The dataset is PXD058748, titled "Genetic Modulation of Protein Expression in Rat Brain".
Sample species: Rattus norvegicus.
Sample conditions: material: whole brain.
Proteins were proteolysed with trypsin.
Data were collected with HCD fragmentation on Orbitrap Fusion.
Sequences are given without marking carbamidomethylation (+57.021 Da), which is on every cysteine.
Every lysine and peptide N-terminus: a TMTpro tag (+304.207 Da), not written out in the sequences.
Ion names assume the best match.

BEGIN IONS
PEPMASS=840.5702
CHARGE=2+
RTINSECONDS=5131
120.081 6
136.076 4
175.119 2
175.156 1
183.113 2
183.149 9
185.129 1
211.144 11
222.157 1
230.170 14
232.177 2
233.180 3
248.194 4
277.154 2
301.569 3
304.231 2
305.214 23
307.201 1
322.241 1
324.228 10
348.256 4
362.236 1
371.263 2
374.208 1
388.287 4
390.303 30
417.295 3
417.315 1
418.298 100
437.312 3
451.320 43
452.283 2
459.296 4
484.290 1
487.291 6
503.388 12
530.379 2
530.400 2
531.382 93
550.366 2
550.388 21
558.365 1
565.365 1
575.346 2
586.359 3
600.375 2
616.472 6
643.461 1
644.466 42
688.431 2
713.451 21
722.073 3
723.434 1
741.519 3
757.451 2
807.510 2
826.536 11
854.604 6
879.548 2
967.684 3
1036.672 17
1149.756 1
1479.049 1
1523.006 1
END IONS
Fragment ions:
ion	m/z
Imm-Y	136.076
int(IP-CO)	183.149
int(IP)	211.144
int(IY)	277.154
cleaved tag	305.214
int(IIP)	324.228
a1	390.303
b1	418.298
int(IIPI)	437.312
y1	451.320
int(PIIY)	487.291
a2	503.388
b2	531.382
y2	550.388
int(PIIYV)	586.359
a3	616.472
b3	644.466
y3	713.451
b4	741.519
y4	826.536
b5	854.604
b6	967.684
y6	1036.672
y7	1149.756
Peptide candidates:
  LIIPIIYVK - near certain, 99%
PTMs: only the fixed ones; Chemical formula: C71[13C]14H144N12[15N]4O17; Calculated monoisotopic mass: 1679.1246 Da; Precursor mass error: +0.7 ppm; Cleavages seen: 8 of 8; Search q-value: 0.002; Protein match: Glycogen synthase kinase-3 alpha (Gsk3a, P18265); Location: 214-222; Measured neutral mass: 1679.126 Da; Order not fixed by the main ion series: none